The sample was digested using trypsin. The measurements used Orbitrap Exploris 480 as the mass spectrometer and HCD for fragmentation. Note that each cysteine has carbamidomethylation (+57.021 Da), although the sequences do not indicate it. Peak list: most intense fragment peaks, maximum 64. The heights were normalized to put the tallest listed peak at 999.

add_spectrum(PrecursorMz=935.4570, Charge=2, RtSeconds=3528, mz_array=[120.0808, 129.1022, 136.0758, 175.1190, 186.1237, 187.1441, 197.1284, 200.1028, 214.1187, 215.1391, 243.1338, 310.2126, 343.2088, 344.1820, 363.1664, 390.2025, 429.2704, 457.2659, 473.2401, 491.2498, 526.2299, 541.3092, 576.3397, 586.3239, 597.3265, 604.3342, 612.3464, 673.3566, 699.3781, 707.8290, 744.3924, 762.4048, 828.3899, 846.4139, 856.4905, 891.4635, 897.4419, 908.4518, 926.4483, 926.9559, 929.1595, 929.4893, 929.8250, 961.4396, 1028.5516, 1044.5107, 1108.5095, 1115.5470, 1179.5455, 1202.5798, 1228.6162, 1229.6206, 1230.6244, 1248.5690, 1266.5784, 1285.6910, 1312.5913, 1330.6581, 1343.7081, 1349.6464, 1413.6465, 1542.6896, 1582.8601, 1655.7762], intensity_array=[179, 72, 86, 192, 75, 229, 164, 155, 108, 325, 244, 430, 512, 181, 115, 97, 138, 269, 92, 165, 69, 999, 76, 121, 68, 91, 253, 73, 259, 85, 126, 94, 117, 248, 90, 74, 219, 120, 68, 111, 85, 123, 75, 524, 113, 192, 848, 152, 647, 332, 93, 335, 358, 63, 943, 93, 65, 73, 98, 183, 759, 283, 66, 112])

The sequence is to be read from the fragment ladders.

Taking the precursor at m/z 935.4570 with its charge of 2+, we get a neutral mass of 1868.899 Da.

y ions: C-terminus first, starting mass water plus a proton (19.018):
y1 175.1190: +156.1012 = R
y3 343.2088: +168.0898 = perhaps A + P (order unknown)
y5 541.3092: +198.1004 = perhaps P + T (order unknown)
y6 612.3464: +71.0372 = A
y7 699.3781: +87.0317 = S
y8 846.4139: +147.0358 = M(+15.99)
y9 961.4396: +115.0257 = D
y10 1108.5095: +147.0699 = F
y11 1179.5455: +71.0360 = A
y12 1266.5784: +87.0329 = S
y13 1413.6465: +147.0681 = F
y14 1542.6896: +129.0431 = E
y15 1655.7762: +113.0866 = L/I
Beyond the last y ion, up to the whole peptide (MH+): 214.13 = perhaps L/I + T (order unknown)

b series (read from the N-terminus; start 1.007, a proton):
b2 215.1391: +214.1318 = perhaps L/I + T (order unknown)
b4 457.2659: +242.1268 = perhaps E + L/I, or K + N (order unknown)
b5 604.3342: +147.0683 = F
b7 762.4048: +158.0706 = perhaps A + S, or G + T (order unknown)

That gives [214.1318]LEFSAFDM[Oxidation]SA[198.1004][168.0898]R; these steps do not settle the rest. I and L are not distinguished.

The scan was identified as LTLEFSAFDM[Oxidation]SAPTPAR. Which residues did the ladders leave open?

LT weighs 214.132, for the gap of 214.1318.
PT weighs 198.100, for the gap of 198.1004.
PA weighs 168.090, for the gap of 168.0898.
The peptide's calculated mass is 1868.898 Da.

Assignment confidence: 0.99
Peak labels: 175.1190 (y1), 343.2088 (y3), 541.3092 (y5), 612.3464 (y6), 699.3781 (y7), 846.4139 (y8), 961.4396 (y9), 1108.5095 (y10), 1179.5455 (y11), 1266.5784 (y12), 1413.6465 (y13), 1542.6896 (y14), 1655.7762 (y15), 828.3899 (y15(2+)), 215.1391 (b2), 457.2659 (b4), 604.3342 (b5), 762.4048 (b7), 897.4419 (y9-CH4SO), 1044.5107 (y10-CH4SO), 1115.5470 (y11-CH4SO), 1202.5798 (y12-CH4SO), 1248.5690 (y12-H2O), 1349.6464 (y13-CH4SO), 197.1284 (b2-H2O), 310.2126 (b3-H2O), 586.3239 (b5-H2O), 673.3566 (b6-H2O), 744.3924 (b7-H2O), 891.4635 (b8-H2O), 187.1441 (a2), 429.2704 (a4), 576.3397 (a5), 926.4483 (parent-H2O(2+)), 243.1338 (LE internal), 344.1820 (TLE internal), 390.2025 (LEF internal), 491.2498 (TLEF internal), 120.0808 (F immonium), 926.9559 (parent-H2O(2+) M+1)